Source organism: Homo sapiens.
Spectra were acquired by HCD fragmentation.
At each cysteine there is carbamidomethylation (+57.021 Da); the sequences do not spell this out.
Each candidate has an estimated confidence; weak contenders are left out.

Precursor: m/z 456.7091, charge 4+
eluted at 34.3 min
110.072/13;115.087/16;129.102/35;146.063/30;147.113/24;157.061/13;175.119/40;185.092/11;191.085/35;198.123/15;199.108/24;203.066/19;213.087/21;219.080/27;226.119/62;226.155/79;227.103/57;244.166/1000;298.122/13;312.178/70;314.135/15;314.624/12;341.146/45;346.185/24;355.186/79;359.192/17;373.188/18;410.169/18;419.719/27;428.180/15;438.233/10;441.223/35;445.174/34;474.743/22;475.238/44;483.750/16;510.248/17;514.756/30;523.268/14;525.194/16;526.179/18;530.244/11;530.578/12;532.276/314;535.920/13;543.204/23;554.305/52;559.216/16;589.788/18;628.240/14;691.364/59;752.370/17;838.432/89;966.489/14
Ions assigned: y8++ (532.276), y6+ (838.432), y8+++ (355.186), y2+ (312.178), y5+ (691.364), y4+ (554.305), internal-PEN (341.146), y7-NH3++ (475.238), y1+ (175.119), y3+ (441.223), a2+ (191.085), b4+ (445.174), y6++ (419.719), b2+ (219.080), y5++ (346.185), internal-PENSD (543.204), y7-H2O++ (474.743), internal-PQF (373.188), y9++ (589.788), internal-PQFH (510.248), internal-PQFHLE (752.370), b5+ (559.216), y7++ (483.750), internal-SPEN (428.180), internal-SPE (314.135), b6-H2O+ (628.240), y7+ (966.489), y8-H2O++ (523.268), b3-H2O+ (298.122), y13+++ (535.920), imm(H) (110.072)
Possible sequences: {"MSPENSDPQFHLEHR": "99%"}
Modifications: none | Elemental formula: C77H114N24O26S | Theoretical neutral mass: 1822.8057 Da | Error: +0.9 ppm | Matched intensity: 44% | Protein's organism: Homo sapiens | Observed mass: 1822.807 Da | Residues whose order the peaks leave open: M1-S2, P3-E4